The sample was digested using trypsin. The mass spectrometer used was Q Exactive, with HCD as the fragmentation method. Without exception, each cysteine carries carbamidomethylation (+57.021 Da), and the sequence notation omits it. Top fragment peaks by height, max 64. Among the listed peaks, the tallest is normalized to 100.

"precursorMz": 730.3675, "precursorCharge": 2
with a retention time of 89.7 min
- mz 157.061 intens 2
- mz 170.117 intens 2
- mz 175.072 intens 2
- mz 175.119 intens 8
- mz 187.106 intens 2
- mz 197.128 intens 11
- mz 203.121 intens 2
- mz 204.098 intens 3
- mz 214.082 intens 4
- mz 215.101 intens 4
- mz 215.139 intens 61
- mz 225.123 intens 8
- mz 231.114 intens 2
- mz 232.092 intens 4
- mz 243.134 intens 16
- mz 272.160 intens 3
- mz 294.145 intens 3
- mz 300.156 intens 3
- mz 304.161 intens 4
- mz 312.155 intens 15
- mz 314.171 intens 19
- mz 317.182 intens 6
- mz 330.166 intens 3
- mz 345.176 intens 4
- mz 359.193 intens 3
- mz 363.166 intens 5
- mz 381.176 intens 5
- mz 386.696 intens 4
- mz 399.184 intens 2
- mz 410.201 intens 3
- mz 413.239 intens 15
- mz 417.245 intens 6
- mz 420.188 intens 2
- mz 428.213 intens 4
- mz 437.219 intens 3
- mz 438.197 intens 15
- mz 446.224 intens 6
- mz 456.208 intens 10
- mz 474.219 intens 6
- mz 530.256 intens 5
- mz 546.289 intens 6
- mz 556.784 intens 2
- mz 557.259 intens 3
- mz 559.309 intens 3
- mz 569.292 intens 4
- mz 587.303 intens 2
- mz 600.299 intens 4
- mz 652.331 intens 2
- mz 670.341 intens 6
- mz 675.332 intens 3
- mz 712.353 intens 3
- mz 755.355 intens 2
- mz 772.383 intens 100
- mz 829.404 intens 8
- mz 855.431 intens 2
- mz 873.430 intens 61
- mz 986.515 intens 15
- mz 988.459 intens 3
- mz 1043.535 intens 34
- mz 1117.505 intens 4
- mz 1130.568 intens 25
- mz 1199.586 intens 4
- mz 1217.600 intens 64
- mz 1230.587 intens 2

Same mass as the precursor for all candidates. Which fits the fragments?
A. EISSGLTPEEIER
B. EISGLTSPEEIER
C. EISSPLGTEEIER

EISSGLTPEEIER (A). Matching b and y ions: 17 for A, 11 for B and 10 for C.

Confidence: 99%
Ion assignments: 157.061 [int. SS-H2O], 175.072 [int. SS], 175.119 [y1], 214.082 [int. SSG-H2O], 215.139 [a2], 225.123 [b2-H2O], 232.092 [int. SSG], 243.134 [b2], 272.160 [int. GLT], 304.161 [y2], 312.155 [b3-H2O], 330.166 [b3], 345.176 [int. ISSG], 359.193 [int. SGLT], 386.696 [y6++], 399.184 [b4-H2O], 417.245 [y3], 428.213 [y7-H2O++], 437.219 [y7++], 446.224 [a5], 456.208 [b5-H2O], 474.219 [b5], 546.289 [y4], 556.784 [y10-H2O++], 559.309 [a6], 569.292 [b6-H2O], 587.303 [b6], 600.299 [y11-H2O++], 670.341 [b7-H2O], 675.332 [y5], 755.355 [y6-NH3], 772.383 [y6], 873.430 [y7], 986.515 [y8], 1043.535 [y9], 1130.568 [y10], 1199.586 [y11-H2O], 1217.600 [y11]